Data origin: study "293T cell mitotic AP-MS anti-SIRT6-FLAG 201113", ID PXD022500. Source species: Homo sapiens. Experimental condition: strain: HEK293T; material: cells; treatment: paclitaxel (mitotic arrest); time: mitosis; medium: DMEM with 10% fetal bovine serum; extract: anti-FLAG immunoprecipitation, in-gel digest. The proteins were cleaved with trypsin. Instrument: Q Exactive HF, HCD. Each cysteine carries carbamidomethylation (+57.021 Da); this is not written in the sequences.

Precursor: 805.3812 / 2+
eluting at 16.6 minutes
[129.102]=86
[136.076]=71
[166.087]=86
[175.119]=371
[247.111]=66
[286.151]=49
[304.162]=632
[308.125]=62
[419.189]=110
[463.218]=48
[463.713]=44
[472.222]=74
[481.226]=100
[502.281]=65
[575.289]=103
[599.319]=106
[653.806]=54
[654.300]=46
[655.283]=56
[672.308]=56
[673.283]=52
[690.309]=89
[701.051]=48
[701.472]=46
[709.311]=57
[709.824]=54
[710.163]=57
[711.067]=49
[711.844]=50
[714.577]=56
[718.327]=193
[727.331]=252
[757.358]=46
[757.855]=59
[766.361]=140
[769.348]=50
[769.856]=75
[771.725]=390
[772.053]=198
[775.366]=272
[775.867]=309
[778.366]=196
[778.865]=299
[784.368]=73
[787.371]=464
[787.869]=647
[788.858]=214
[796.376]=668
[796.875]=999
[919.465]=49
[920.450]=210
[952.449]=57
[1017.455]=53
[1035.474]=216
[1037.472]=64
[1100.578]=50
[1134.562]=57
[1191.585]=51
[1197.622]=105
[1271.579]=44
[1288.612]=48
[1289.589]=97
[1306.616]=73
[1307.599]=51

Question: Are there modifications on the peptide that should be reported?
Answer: No, none.

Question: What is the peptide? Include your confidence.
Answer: YGSIIDRDDRDER (prob. 99%)

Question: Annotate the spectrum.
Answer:
- 136.076: immonium Y
- 175.119: y1
- 286.151: y2-H2O
- 304.162: y2
- 308.125: b3
- 419.189: y3
- 472.222: y7-H2O++
- 481.226: y7++
- 575.289: y4
- 653.806: b11++
- 672.308: y5-H2O
- 718.327: b12++
- 796.376: precursor-H2O++
- 796.875: precursor-NH3++
- 920.450: b8
- 1017.455: b9-H2O
- 1035.474: b9
- 1191.585: b10